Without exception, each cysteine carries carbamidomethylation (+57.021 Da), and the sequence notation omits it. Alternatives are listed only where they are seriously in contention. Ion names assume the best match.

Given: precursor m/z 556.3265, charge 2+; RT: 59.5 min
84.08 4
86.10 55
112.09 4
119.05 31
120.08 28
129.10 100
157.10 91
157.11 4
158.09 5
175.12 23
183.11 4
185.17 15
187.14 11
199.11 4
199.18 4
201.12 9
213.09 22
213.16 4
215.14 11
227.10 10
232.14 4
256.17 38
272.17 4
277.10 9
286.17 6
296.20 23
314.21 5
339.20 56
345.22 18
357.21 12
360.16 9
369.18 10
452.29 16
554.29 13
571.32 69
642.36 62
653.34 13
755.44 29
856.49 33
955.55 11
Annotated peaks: 129.10 -> a1, 157.10 -> b1, 571.32 -> y5, 642.36 -> y6, 339.20 -> b3-H2O, 86.10 -> imm. L/I, 256.17 -> b2, 856.49 -> y8, 755.44 -> y7, 296.20 -> int(VTL-H2O), 175.12 -> y1, 345.22 -> y3, 452.29 -> b4-H2O, 554.29 -> y5-NH3, 357.21 -> b3, 215.14 -> int(TL), 187.14 -> int(TL-CO), 227.10 -> int(PE), 201.12 -> int(VT), 286.17 -> y5^2, 158.09 -> y1-NH3, 314.21 -> int(VTL), 157.11 -> y1-H2O, 183.11 -> int(VT-H2O), 199.11 -> int(PE-CO), 112.09 -> imm. R-NH3, 232.14 -> y2
Top candidate: [Carbamyl]-IVTLAPELGR
Confidence: 99%
Molecular formula: C49H86N14O15 | Precursor error: -1.1 ppm | Matched intensity: 81% | Cleavages seen: 8 of 9 | From protein: N-acetylglucosamine-6-phosphate deacetylase (AMDHD2, Q9Y303) | Residues: 183-192

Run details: The sample was sourced from Homo sapiens. Sample details: material: lung tissue; clinical group: lung squamous cell carcinoma tumor; method: label-free LC-MS/MS, Q Exactive, basic reversed-phase fractionation; fraction: bRPLC fraction 11. Protein cleavage by trypsin. Fragmentation: HCD.